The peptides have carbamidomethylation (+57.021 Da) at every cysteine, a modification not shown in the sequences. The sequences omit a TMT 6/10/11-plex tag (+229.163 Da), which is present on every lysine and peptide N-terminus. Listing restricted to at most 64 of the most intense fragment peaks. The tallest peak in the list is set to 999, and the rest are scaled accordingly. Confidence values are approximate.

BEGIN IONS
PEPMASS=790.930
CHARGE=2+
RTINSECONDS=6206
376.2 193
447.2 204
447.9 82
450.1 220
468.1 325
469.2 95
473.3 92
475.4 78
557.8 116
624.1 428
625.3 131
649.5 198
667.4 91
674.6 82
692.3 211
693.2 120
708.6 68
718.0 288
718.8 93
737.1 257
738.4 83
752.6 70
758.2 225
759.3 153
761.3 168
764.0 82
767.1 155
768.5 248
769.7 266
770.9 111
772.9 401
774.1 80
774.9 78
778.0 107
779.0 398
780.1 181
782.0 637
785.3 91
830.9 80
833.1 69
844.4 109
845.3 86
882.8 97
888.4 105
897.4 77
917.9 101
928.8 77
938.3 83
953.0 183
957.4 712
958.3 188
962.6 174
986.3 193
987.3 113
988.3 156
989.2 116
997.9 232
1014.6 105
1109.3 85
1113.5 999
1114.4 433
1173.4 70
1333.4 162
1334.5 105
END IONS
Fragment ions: 468.1: y4, 624.1: y6, 737.1: y7, 844.4: b6, 957.4: b7, 1014.6: b8, 1113.5: b9, 450.1: y4-H2O, 833.1: y8-NH3, 782.0: p-H2O^2, 469.2: y4 M+1, 625.3: y6 M+1, 958.3: b7 M+1, 1114.4: b9 M+1
Proposed sequence: VNNSSLIGVGYTQ [almost certain]
Calculated monoisotopic mass: 1579.8409 Da | Neutral mass: 1579.845 Da | Order not shown by the fragments: V1-L6, G10-Q13

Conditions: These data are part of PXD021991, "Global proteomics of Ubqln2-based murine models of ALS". The study's record names Homo sapiens and Mus musculus. Sample conditions: material: hippocampus; tmt channels: Ubqln2 knockout and wild type littermates mixed; method: TMT10-plex SPS-MS3, Orbitrap Fusion; fraction: 8. Digestion of the proteins employed trypsin. Ion dissociation was performed by CID. Expect fragment mass errors of up to 0.5 m/z.